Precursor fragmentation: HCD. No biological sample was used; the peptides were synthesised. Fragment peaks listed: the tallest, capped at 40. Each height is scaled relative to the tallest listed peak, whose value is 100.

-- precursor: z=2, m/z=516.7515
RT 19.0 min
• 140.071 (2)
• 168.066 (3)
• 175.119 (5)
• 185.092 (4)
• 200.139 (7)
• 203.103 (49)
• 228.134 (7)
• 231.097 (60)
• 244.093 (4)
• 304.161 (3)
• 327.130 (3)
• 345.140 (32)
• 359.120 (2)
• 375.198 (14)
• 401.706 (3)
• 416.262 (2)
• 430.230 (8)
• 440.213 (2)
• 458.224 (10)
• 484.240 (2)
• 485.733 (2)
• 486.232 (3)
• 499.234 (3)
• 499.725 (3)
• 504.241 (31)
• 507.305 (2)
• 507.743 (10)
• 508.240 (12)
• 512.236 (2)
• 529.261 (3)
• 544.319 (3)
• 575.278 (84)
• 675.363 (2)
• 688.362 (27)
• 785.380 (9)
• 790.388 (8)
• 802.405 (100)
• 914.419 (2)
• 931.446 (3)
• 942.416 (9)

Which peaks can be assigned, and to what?
802.405 y7; 575.278 y5; 231.097 b2; 203.103 a2; 345.140 b3; 504.241 y4; 688.362 y6; 375.198 y3; 508.240 parent-17^2+; 458.224 b4; 507.743 parent-18^2+; 785.380 y7-17; 430.230 a4; 200.139 internal NL-28; 228.134 internal NL; 175.119 y1; 244.093 internal EN; 304.161 y2; 401.706 y7^2+; 931.446 y8; 327.130 b3-18; 486.232 y4-18; 529.261 b5; 914.419 y8-17; 512.236 b5-17; 440.213 b4-18

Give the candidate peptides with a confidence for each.
TENLAEAER
ID confidence: 99%

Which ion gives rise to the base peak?
The peak at m/z 802.405 comes from y7, that is, the last 7 residues (NLAEAER), charge 1+.